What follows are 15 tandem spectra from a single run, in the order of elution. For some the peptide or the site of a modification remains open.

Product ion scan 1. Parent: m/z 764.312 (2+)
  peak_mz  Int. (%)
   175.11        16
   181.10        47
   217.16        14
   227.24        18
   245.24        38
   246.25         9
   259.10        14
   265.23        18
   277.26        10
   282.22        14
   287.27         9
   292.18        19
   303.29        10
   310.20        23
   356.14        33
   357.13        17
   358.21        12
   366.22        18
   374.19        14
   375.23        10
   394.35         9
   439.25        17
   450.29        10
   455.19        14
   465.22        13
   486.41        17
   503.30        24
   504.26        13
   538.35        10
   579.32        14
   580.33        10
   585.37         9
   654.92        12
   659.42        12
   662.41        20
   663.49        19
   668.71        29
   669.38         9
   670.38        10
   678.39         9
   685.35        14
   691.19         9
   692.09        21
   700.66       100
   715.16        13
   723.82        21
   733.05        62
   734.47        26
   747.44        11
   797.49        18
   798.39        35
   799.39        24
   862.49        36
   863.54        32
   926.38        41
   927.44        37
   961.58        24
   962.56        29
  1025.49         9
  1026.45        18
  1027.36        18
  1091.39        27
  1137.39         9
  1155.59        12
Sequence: M[+15.9949]PEEVEAM[+31.9898]EMQR - 55%; M[+15.9949]PEEVEAMEM[+31.9898]QR - 35%
Localization is not certain.
What each peak is under the best match: 175.11: y1, 217.16: a2, 227.24: b2-H2O, 245.24: b2, 303.29: y2, 356.14: b3-H2O, 374.19: b3, 503.30: b4, 691.19: y11++, 797.49: y6, 926.38: y7, 1025.49: y8

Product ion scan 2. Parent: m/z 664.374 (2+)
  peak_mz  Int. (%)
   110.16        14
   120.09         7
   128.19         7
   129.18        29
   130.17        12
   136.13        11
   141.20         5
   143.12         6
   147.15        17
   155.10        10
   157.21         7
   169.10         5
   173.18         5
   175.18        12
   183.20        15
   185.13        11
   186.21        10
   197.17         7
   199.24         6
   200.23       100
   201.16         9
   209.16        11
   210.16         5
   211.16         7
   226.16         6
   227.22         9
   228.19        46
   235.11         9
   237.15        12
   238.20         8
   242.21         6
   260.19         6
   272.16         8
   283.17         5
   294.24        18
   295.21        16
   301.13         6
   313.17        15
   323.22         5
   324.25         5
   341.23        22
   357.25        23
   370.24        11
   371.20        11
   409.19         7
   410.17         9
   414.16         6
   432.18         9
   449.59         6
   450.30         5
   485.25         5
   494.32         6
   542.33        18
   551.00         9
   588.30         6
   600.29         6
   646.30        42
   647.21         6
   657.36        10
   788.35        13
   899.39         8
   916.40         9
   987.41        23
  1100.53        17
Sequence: NILAQMN[+0.9840]GKPLK - 99%
Theoretical neutral mass: 1326.7330 Da
Backbone bonds with an ion: 10 of 11
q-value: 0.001
What each peak is: 129.18: y1-H2O, 147.15: y1, 200.23: a2, 211.16: b2-NH3, 228.19: b2, 242.21: y2-H2O, 260.19: y2, 313.17: a3, 323.22: b3-H2O, 324.25: b3-NH3, 341.23: b3, 357.25: y3, 485.25: y4, 494.32: y9++, 542.33: y5, 551.00: y10++, 657.36: y6, 788.35: y7, 899.39: y8-NH3, 916.40: y8, 987.41: y9, 1100.53: y10

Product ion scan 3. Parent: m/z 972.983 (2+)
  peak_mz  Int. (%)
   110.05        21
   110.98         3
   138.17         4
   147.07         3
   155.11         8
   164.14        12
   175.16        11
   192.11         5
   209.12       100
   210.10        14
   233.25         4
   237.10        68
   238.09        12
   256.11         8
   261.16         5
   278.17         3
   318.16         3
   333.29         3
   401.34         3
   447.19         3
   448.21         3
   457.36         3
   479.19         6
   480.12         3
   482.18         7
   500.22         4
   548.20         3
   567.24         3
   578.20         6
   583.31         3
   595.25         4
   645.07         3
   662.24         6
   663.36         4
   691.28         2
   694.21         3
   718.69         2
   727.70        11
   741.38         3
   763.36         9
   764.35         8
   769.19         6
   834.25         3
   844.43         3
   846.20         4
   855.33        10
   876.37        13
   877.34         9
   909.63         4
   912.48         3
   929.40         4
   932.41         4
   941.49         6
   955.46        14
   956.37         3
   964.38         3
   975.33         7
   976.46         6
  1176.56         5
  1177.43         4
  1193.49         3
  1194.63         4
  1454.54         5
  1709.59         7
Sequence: HVPGTPYW[+31.9898]VITNTNTGR - 90%
Theoretical neutral mass: 1943.9490 Da
Backbone bonds with an ion: 11 of 16
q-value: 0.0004
What each peak is: 175.16: y1, 209.12: a2, 237.10: b2, 333.29: y3, 447.19: y4, 548.20: y5, 662.24: y6, 727.70: y12++, 763.36: y7, 855.33: y15++, 876.37: y8, 877.34: y8 M+1, 975.33: y9, 976.46: y9 M+1, 1176.56: y10-NH3, 1177.43: y10-NH3 M+1, 1193.49: y10

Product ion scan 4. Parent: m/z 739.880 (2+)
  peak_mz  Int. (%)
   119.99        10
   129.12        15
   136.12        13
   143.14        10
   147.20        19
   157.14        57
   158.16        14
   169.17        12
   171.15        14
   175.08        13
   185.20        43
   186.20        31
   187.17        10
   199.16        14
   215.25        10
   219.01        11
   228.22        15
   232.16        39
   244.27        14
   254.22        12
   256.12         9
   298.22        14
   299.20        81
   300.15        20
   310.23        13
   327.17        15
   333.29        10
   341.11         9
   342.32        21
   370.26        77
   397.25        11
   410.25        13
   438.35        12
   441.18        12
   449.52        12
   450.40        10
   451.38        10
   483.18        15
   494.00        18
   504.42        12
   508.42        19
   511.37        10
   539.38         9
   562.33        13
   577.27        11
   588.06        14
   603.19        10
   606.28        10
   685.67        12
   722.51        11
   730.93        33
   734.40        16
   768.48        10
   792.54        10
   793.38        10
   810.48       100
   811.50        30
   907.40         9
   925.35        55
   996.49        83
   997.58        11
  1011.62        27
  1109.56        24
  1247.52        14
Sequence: AINALAN[+0.9840]PTTNSYK - 98%
Theoretical neutral mass: 1477.7413 Da
Backbone bonds with an ion: 10 of 13
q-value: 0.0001
What each peak is: 129.12: y1-H2O, 136.12: imm. Y, 147.20: y1, 157.14: a2, 185.20: b2, 299.20: b3, 310.23: y2, 342.32: a4, 370.26: b4, 397.25: y3, 483.18: b5, 511.37: y4, 730.93: p-H2O++, 810.48: y7, 811.50: y7 M+1, 907.40: y8-H2O, 925.35: y8, 996.49: y9, 997.58: y9 M+1, 1109.56: y10

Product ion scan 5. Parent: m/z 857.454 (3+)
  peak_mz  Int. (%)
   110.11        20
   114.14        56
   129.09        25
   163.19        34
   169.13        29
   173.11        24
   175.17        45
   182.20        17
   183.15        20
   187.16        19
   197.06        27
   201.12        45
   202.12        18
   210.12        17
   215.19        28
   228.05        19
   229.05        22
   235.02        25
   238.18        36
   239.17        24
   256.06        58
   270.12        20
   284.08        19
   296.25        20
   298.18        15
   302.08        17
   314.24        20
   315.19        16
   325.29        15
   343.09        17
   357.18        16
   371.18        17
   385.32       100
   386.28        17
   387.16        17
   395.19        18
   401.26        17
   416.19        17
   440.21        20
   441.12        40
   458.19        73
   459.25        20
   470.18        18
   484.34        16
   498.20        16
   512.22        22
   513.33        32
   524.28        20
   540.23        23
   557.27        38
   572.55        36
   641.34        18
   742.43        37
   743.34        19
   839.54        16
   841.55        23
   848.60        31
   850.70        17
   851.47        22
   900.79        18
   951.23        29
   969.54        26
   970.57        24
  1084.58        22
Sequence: [+42.0106]-VNSDVLTVSTVNSQDQVTQKPLR - 85%
Theoretical neutral mass: 2569.3348 Da
Backbone bonds with an ion: 14 of 22
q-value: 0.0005
What each peak is: 114.14: a1, 175.17: y1, 228.05: a2, 238.18: b2-H2O, 256.06: b2, 343.09: b3, 385.32: y3, 386.28: y3 M+1, 440.21: b4-H2O, 441.12: b4-NH3, 458.19: b4, 459.25: b4 M+1, 513.33: y4, 540.23: b5-NH3, 557.27: b5, 641.34: y5, 742.43: y6, 743.34: y6 M+1, 841.55: y7, 900.79: y16++, 951.23: y17++, 969.54: y8, 1084.58: y9

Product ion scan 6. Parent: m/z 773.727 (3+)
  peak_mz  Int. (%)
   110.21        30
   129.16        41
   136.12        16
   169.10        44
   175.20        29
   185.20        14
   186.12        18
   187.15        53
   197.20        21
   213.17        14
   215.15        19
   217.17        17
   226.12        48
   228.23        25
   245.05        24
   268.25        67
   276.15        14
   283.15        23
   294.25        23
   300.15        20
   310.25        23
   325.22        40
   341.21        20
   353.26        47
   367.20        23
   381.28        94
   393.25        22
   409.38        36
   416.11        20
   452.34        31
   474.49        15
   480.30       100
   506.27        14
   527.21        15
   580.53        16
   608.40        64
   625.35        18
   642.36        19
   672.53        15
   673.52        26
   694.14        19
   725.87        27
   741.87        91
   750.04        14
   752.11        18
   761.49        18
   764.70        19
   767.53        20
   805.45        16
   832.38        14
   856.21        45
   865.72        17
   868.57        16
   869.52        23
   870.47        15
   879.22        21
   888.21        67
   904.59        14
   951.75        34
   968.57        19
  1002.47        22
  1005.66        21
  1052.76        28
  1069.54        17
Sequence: DENGKPQVPFHTVYM[+15.9949]TGLIR at M+1 - 90%
Theoretical neutral mass: 2317.1525 Da
Backbone bonds with an ion: 9 of 19
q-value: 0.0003
What each peak is: 110.21: imm. H, 136.12: imm. Y, 175.20: y1, 217.17: a2, 245.05: b2, 416.11: b4, 452.34: y11+++, 527.21: b5-NH3, 625.35: b11++, 767.53: p-H2O+++, 868.57: b8, 869.52: y7, 870.47: y7 M+1, 888.21: y15++, 951.75: y16++, 968.57: y8, 1069.54: y9

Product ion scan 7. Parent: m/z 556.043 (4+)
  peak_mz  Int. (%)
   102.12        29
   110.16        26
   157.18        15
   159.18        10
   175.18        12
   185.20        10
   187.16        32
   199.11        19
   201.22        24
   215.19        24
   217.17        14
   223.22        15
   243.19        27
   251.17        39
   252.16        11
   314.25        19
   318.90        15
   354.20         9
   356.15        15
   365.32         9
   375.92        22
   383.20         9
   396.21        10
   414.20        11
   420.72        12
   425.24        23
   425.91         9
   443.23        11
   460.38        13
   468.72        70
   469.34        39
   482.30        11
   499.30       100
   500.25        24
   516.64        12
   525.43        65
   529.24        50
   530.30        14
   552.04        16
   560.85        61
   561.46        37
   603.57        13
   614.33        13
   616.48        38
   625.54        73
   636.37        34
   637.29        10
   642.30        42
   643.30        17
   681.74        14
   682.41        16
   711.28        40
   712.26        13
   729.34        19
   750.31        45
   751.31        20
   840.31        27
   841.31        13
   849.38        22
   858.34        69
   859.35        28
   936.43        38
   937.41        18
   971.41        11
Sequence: HLYDLSELEALSVNHPNLR at M+1 - 99%
Theoretical neutral mass: 2219.1335 Da
Backbone bonds with an ion: 15 of 18
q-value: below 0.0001
What each peak is: 175.18: y1, 223.22: a2, 251.17: b2, 318.90: y5++, 365.32: b6++, 375.92: y6++, 396.21: b3-H2O, 414.20: b3, 425.24: y7++, 468.72: y8++, 482.30: y4-NH3, 499.30: y4, 500.25: y4 M+1, 525.43: y9++, 529.24: b4, 530.30: b4 M+1, 560.85: y10++, 614.33: a5, 625.54: y11++, 636.37: y5, 637.29: y5 M+1, 642.30: b5, 643.30: b5 M+1, 681.74: y12++, 711.28: b6-H2O, 712.26: b6-H2O M+1, 729.34: b6, 750.31: y6, 751.31: y6 M+1, 849.38: y7, 858.34: b7, 859.35: b7 M+1, 936.43: y8, 937.41: y8 M+1, 971.41: b8

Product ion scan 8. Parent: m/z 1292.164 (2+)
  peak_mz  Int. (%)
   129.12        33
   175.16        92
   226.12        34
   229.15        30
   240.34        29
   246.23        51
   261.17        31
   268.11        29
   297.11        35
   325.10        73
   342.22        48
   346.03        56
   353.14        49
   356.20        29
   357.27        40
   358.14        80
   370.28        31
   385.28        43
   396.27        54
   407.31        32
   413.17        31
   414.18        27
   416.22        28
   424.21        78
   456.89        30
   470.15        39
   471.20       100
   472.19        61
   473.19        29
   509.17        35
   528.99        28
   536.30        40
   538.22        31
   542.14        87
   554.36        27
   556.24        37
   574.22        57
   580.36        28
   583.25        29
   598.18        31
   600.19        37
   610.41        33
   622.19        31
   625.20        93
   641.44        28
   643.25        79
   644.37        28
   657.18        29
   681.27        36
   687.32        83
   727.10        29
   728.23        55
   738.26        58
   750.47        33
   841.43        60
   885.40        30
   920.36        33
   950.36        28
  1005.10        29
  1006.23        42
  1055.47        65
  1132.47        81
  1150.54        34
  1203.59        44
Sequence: TEDIDLINEIN[+0.9840]KETILQQPEAR - 60%; TEDIDLIN[+0.9840]EINKETILQQPEAR - 35%
Localization is not certain.
What each peak is under the best match: 175.16: y1, 229.15: y2-NH3, 246.23: y2, 346.03: b3, 556.24: b5-H2O, 574.22: b5, 583.25: y5-NH3, 600.19: y5, 657.18: y11++, 687.32: b6, 728.23: y6, 841.43: y7, 1055.47: y9

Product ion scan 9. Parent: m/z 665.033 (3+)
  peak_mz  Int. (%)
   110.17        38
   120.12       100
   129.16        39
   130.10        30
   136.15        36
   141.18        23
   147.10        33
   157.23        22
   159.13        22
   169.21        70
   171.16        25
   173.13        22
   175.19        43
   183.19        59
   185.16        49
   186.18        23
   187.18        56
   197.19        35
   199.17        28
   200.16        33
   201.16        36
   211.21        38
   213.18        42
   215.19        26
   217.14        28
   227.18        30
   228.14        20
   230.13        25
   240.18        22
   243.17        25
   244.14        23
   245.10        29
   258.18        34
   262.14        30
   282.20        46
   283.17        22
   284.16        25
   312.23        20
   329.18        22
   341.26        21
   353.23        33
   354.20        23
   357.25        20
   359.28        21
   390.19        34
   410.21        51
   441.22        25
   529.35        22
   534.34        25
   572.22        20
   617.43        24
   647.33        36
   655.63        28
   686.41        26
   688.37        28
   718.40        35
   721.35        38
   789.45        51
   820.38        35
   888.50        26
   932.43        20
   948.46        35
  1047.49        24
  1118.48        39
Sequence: FNQIGSLTETLAAIK[+57.0215]MAK - 85%
Theoretical neutral mass: 1992.0714 Da
Backbone bonds with an ion: 9 of 17
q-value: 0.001
What each peak is: 120.12: imm. F, 129.16: y1-H2O, 147.10: y1, 175.19: y3++, 200.16: y2-H2O, 245.10: b2-NH3, 262.14: b2, 390.19: b3, 534.34: y4, 617.43: y11++, 647.33: y5 or b6, 718.40: y6, 721.35: b14-H2O++, 789.45: y7, 888.50: b16++

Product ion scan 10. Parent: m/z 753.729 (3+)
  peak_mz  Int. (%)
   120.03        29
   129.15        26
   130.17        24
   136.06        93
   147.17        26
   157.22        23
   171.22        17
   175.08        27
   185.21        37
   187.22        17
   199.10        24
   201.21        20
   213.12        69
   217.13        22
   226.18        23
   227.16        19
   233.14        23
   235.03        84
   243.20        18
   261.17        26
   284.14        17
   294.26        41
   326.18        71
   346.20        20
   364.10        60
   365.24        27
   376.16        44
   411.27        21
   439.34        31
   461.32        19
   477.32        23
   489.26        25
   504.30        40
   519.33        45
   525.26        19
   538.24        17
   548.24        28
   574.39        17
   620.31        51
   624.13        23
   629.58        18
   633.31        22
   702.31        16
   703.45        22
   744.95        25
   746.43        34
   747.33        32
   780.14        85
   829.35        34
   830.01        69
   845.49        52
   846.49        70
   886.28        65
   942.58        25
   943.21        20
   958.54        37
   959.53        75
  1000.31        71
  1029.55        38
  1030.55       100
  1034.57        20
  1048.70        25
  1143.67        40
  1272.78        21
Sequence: YPDLLVGVRPN[+0.9840]GLEDTPQFK - 95%
Theoretical neutral mass: 2258.1583 Da
Backbone bonds with an ion: 12 of 19
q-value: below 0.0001
What each peak is: 120.03: imm. F, 129.15: y1-H2O, 136.06: imm. Y, 147.17: y1, 233.14: a2, 243.20: b2-H2O, 261.17: b2, 294.26: y2, 376.16: b3, 461.32: a4, 489.26: b4, 519.33: y4, 574.39: a5, 620.31: y5, 624.13: y11++, 702.31: y12++, 780.14: y14++, 829.35: y15++, 886.28: y16++, 942.58: y17++, 1000.31: y18++, 1034.57: y9

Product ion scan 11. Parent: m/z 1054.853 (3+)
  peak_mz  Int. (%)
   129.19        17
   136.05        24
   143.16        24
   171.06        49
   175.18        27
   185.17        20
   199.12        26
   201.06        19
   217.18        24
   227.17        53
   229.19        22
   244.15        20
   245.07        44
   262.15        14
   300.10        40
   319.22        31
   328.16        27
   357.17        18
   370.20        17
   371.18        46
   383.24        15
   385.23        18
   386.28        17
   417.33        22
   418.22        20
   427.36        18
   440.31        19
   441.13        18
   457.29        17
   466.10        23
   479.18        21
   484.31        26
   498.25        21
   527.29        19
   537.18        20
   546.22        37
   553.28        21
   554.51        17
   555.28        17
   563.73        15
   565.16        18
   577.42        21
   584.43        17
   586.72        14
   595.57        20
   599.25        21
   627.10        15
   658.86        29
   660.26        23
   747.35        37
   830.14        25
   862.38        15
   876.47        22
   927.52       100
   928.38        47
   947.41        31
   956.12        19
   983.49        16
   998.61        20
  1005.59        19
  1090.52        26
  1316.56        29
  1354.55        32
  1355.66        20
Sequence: AVEAINAGQEAVVVLDQTPFYAESGGQVGDK - 90%
Theoretical neutral mass: 3161.5517 Da
Backbone bonds with an ion: 16 of 30
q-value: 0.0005
What each peak is: 136.05: imm. Y, 143.16: a2, 171.06: b2, 245.07: y2-NH3, 262.15: y2, 300.10: b3, 319.22: y3, 371.18: b4, 418.22: y4, 484.31: b5, 546.22: y5, 577.42: b12++, 660.26: y7, 747.35: y8, 876.47: y9, 947.41: y10, 956.12: y18++, 983.49: b10, 1005.59: y19++, 1090.52: y21++, 1354.55: y13, 1355.66: y13 M+1

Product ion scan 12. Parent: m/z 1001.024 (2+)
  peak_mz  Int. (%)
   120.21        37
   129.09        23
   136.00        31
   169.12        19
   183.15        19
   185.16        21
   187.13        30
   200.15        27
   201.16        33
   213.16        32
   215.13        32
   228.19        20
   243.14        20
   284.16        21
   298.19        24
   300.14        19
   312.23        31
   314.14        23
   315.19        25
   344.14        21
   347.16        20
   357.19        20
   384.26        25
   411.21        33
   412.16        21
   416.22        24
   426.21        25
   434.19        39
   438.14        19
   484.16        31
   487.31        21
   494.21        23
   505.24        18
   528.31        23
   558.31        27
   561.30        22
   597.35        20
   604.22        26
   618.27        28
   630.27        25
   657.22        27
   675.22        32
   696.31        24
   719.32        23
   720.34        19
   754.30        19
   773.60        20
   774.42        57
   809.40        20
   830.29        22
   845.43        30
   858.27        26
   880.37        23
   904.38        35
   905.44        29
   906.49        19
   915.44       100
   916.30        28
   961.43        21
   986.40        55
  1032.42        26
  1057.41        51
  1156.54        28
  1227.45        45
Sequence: FGVSAAAAVAVAAGPAEAAE[+14.0157]EK - 20%; FGVSAAAAVAVAAGPAEAAEE[+14.0157]K - 20%
Localization is not certain.
What each peak is under the best match: 129.09: y1-H2O, 187.13: b2-H2O, 434.19: a5, 505.24: a6, 561.30: y5, 604.22: b7, 657.22: b8-H2O, 675.22: b8, 774.42: b9, 845.43: b10, 858.27: y8, 915.44: y9, 916.30: y9 M+1, 986.40: y10, 1057.41: y11, 1156.54: y12, 1227.45: y13

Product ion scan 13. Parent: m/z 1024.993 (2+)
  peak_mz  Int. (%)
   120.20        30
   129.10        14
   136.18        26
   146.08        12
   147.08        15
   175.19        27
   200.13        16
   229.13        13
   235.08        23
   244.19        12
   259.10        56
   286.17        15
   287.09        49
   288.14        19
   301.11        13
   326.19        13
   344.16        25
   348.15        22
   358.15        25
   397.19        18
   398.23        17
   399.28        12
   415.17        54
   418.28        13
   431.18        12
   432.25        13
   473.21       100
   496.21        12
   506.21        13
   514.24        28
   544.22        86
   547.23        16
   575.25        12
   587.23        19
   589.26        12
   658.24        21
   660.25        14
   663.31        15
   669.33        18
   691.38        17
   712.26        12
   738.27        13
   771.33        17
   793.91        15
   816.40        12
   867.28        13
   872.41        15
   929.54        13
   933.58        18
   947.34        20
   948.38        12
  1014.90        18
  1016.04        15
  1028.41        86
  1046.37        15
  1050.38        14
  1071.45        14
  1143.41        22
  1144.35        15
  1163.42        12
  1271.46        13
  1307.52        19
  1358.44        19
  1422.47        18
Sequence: [+26.0157]-LFADAFSQDPDFYAFIR - 90%
Theoretical neutral mass: 2047.9680 Da
Backbone bonds with an ion: 13 of 16
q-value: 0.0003
What each peak is: 175.19: y1, 259.10: a2, 287.09: b2, 288.14: y2, 358.15: b3, 473.21: b4, 506.21: y4, 544.22: b5, 663.31: a6, 669.33: y5, 691.38: b6, 816.40: y6, 1028.41: y8, 1143.41: y9, 1144.35: y9 M+1, 1271.46: y10, 1358.44: y11

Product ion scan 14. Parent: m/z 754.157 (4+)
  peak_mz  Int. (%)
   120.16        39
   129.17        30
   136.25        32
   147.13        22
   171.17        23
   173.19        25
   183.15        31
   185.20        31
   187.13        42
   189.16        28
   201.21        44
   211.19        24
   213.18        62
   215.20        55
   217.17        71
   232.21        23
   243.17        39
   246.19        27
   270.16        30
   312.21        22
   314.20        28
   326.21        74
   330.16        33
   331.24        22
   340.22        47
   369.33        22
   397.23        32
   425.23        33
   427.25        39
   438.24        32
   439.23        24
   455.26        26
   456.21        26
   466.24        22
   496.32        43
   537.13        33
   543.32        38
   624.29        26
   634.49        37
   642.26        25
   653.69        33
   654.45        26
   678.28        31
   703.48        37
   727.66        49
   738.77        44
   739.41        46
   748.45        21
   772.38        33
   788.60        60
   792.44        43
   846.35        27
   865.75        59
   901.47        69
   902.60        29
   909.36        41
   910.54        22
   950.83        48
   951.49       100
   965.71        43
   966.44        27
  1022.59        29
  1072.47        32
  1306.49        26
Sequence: VTSVSVSPLELPDLVAVSFYHNDVLVGR at M+1 - 99%
Theoretical neutral mass: 3011.5968 Da
Backbone bonds with an ion: 10 of 27
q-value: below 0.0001
What each peak is: 120.16: imm. F, 136.25: imm. Y, 173.19: a2, 201.21: b2, 232.21: y2, 270.16: b3-H2O, 314.20: y3-NH3, 369.33: b4-H2O, 455.26: y8++, 456.21: b5-H2O, 543.32: y5, 634.49: y17+++, 642.26: b7-H2O, 703.48: y12++, 772.38: y7, 788.60: y14++, 909.36: y8, 910.54: y8 M+1, 951.49: y17++, 1072.47: y9, 1306.49: y11

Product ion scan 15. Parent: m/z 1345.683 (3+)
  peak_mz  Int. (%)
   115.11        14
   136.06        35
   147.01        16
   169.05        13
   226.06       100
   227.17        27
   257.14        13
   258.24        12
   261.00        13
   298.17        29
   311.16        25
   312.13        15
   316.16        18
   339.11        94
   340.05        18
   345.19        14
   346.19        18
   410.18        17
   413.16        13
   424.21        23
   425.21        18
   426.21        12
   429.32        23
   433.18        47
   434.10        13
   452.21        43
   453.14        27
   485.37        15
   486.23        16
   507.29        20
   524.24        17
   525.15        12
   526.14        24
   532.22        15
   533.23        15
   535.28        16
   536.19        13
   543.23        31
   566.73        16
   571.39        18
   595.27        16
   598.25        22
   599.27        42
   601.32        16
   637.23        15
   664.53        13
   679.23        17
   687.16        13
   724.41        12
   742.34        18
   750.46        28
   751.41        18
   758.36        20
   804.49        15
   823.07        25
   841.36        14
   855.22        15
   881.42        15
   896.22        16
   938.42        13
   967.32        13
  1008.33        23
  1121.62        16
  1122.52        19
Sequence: TTLLNPYFGEFGGMYVPQILM[+15.9949]PALNQLEEAFVSAQK at M+2 - 75%; TTLLNPYFGEFGGM[+15.9949]YVPQILMPALNQLEEAFVSAQK at M+2 - 10%
Localization is not certain.
What each peak is under the best match: 136.06: imm. Y, 147.01: y1, 257.14: y2-H2O, 298.17: b3-H2O, 316.16: b3, 346.19: y3, 429.32: b4, 433.18: y4, 434.10: y4 M+1, 532.22: y5, 543.23: b5, 679.23: y6, 750.46: y7, 751.41: y7 M+1, 823.07: y15++, 1008.33: y9 or b18++, 1121.62: y10 or b20++, 1122.52: y20++

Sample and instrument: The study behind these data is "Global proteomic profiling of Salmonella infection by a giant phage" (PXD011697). The sample was prepared from Salmonella phage SPN3US. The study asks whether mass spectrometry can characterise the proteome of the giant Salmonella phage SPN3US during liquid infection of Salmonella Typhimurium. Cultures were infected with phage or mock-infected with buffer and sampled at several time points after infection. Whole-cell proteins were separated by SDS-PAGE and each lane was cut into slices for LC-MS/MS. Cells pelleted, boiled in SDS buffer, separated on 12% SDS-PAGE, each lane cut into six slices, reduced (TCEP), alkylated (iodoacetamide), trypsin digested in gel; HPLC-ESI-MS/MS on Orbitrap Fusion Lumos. Sample conditions: material: cells; medium: M9CA medium with glucose. Protease used: trypsin. Spectra were acquired on Orbitrap Fusion Lumos. Expect fragment mass errors of up to 0.5 m/z.